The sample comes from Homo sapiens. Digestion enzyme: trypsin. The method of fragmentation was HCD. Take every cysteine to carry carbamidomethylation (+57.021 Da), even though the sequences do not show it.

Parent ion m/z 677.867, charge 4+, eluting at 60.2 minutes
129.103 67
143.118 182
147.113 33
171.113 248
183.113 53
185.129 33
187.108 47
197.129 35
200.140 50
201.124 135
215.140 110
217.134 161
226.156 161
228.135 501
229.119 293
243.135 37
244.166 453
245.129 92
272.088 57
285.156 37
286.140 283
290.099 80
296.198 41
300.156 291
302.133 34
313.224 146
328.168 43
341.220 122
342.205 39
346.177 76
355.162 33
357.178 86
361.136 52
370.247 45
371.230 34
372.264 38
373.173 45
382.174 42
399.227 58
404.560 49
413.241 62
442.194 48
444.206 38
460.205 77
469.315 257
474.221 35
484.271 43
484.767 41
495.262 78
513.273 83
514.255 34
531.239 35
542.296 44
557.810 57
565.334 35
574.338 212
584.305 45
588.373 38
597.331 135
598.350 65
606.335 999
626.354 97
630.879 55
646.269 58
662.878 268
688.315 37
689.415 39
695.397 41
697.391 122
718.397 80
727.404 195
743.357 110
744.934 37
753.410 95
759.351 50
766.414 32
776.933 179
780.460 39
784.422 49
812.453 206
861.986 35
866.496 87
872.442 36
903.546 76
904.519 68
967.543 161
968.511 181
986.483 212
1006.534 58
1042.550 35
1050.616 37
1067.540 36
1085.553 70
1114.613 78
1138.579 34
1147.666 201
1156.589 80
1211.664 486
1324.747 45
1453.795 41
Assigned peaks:
- 147.11: y1+
- 244.17: y2+
- 372.26: y3+
- 469.32: y4+
- 753.41: y6+
- 866.50: y7+
- 967.54: y8+
- 484.27: y8++
- 1114.61: y9+
- 557.81: y9++
- 1211.66: y10+
- 606.34: y10++
- 404.56: y10+++
- 1324.75: y11+
- 662.88: y11++
- 1453.80: y12+
- 727.40: y12++
- 776.93: y13++
- 812.45: y14++
- 861.99: y15++
- 1006.53: y18++
- 228.14: b3+
- 341.22: b4+
- 513.27: b6+
- 626.35: b7+
- 697.39: b8+
- 784.42: b9+
- 986.48: b11+
- 1085.55: b12+
- 1156.59: b13+
- 129.10: y1-H2O+
- 226.16: y2-H2O+
- 689.42: y6-CH4SO+
- 903.55: y8-CH4SO+
- 1050.62: y9-CH4SO+
- 1147.67: y10-CH4SO+
- 574.34: y10-CH4SO++
- 597.33: y10-H2O++
- 630.88: y11-CH4SO++
- 695.40: y12-CH4SO++
- 718.40: y12-H2O++
- 744.93: y13-CH4SO++
- 495.26: b6-H2O+
- 766.41: b9-H2O+
- 1067.54: b12-H2O+
- 1138.58: b13-H2O+
- 200.14: a3+
- 313.22: a4+
- 143.12: int. GL-CO
- 171.11: int. GL
- 185.13: int. LA
- 197.13: int. TL-H2O
- 201.12: int. DL-CO
- 215.14: int. TL
- 217.13: int. PF-CO
- 229.12: int. DL
- 243.14: int. EL
- 245.13: int. PF
- 272.09: int. SSD-H2O
- 286.14: int. LGD
- 290.10: int. SSD
- 300.16: int. DLA
- 328.17: int. PFT-H2O
- 342.21: int. VEL
- 346.18: int. PFT
- 357.18: int. GDLA
- 361.14: int. ASSD
- 373.17: int. SDVA
- 399.23: int. LLGD
- 413.24: int. AVEL
- 743.36: int. PFTLM[+15.9949]H
Proposed sequence: GGLLGDLASSDVAVELPFTLM[+15.9949]HPKPK [almost certain, 99%]
Elemental formula: C122H198N30O37S
Calculated monoisotopic mass: 2707.4255 Da
Intensity explained: 87%
Protein's organism: Homo sapiens